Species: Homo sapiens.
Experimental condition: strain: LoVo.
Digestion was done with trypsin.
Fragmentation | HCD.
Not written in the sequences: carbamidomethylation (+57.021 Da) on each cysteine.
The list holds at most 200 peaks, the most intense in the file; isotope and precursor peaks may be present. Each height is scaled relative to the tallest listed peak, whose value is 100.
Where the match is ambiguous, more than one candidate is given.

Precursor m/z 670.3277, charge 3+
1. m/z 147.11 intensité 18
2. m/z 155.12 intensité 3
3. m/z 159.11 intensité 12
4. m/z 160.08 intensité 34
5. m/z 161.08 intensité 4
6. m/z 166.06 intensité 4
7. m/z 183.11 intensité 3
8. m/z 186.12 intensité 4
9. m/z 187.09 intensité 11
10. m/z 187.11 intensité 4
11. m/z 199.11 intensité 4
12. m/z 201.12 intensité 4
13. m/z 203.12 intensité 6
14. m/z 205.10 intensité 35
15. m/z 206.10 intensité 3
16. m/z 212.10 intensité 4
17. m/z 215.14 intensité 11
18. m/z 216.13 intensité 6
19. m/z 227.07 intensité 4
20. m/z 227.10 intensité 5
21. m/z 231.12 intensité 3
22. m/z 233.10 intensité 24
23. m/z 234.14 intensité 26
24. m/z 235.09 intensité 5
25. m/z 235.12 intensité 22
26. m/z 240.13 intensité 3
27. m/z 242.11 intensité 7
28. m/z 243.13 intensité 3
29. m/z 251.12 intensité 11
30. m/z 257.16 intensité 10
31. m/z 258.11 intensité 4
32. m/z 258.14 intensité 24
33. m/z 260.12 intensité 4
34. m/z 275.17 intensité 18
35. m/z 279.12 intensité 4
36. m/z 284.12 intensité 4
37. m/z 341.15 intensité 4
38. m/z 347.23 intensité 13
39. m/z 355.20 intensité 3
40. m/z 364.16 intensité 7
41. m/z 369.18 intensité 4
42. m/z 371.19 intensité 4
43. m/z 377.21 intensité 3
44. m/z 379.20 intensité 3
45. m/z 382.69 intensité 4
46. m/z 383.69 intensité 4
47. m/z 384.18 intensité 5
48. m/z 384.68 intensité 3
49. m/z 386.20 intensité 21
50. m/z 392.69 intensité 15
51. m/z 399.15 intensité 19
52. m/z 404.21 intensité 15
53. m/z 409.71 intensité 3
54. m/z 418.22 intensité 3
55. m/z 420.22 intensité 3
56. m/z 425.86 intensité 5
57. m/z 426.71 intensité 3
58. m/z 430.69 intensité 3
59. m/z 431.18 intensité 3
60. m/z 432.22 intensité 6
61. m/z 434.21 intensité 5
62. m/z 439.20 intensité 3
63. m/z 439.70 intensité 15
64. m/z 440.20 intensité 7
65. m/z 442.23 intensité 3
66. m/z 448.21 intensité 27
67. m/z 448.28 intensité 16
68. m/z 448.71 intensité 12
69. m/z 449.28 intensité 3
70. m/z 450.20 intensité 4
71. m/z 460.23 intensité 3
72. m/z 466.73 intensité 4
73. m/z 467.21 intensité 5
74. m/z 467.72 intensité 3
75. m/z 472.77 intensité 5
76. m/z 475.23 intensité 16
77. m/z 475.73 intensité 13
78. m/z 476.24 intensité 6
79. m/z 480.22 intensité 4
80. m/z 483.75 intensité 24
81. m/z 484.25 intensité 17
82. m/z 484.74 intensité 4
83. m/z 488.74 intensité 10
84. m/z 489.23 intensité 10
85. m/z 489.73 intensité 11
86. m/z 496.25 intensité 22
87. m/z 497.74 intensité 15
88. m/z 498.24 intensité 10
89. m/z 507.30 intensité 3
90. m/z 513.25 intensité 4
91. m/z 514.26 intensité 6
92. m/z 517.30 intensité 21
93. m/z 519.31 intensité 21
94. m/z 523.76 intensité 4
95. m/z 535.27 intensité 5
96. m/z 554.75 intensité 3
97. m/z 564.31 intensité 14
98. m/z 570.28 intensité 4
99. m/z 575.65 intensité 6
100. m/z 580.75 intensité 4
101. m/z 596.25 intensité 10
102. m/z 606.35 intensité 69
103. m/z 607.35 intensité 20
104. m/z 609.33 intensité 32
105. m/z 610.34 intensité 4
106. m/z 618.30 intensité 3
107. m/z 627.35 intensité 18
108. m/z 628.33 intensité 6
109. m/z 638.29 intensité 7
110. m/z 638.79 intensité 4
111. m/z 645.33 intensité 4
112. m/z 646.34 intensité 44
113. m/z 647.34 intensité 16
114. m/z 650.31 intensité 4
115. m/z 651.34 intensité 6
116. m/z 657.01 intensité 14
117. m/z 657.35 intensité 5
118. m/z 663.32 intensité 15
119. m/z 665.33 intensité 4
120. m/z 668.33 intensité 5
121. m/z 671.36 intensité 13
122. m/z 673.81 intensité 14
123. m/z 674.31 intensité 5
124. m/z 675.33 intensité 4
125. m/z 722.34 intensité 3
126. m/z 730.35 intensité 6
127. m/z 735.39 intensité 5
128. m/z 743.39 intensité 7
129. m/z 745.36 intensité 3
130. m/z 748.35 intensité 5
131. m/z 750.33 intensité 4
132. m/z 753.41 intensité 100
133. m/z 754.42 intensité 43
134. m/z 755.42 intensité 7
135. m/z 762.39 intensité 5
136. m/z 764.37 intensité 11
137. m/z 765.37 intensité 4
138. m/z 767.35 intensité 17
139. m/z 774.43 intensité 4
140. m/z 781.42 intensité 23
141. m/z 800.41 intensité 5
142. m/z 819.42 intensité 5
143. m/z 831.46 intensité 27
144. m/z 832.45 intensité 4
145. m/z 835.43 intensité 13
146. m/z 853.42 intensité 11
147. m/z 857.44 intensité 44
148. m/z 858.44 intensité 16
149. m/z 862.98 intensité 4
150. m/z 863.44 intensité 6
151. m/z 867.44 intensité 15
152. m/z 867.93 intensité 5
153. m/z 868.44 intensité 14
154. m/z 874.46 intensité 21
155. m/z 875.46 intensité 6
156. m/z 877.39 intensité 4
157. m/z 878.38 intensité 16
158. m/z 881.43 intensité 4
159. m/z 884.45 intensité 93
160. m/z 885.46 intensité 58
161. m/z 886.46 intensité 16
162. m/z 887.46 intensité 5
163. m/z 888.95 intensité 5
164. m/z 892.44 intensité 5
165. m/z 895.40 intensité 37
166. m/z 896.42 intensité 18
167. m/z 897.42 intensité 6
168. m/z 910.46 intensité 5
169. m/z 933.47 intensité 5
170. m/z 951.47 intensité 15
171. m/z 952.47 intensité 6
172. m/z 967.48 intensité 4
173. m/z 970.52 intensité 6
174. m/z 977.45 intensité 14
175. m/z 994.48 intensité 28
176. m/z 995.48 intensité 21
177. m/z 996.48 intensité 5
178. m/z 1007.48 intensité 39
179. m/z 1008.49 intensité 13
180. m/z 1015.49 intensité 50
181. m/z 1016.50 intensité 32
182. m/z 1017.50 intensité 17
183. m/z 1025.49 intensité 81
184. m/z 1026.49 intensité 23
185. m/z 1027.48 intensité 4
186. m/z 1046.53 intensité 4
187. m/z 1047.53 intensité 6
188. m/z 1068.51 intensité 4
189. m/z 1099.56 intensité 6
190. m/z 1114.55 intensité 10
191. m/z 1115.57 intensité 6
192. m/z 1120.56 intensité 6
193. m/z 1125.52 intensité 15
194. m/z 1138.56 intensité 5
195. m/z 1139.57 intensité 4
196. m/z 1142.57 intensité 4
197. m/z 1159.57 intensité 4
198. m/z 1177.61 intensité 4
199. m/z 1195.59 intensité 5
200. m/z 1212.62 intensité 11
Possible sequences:
- [+43.0058]-MTPHEKQVMMFSATLSK [75%]
- MTPHEK[+43.0058]QVMMFSATLSK [20%]
These differ only in where the modification sits.
Protein match: Spliceosome RNA helicase DDX39B (DDX39B, Q13838); Position in protein: 217-233; Organism: Homo sapiens
Annotation (best match):
147.11 y1
234.14 y2
347.23 y3
448.28 y4
519.31 y5
606.35 y6
753.41 y7
377.21 y7^2
884.45 y8
1015.49 y9
1114.55 y10
867.44 y15^2
767.35 b6
384.18 b6^2
895.40 b7
448.21 b7^2
994.48 b8
497.74 b8^2
1125.52 b9
216.13 y2-18
735.39 y7-18
750.33 b6-17
877.39 b7-18
878.38 b7-17
439.20 b7-18^2
439.70 b7-17^2
977.45 b8-17
488.74 b8-18^2
489.23 b8-17^2
554.75 b9-17^2
242.11 int(SAT-18)
260.12 int(SAT)
364.16 int(PHE)
386.20 int(EKQ)
440.20 b7-17^2+i
448.71 b7^2+i
449.28 y4+i
489.73 b8-17^2+i
498.24 b8^2+i
607.35 y6+i
754.42 y7+i
755.42 y7+2i
885.46 y8+i
886.46 y8+2i
887.46 y8+3i
995.48 b8+i
996.48 b8+2i
1016.50 y9+i
1017.50 y9+2i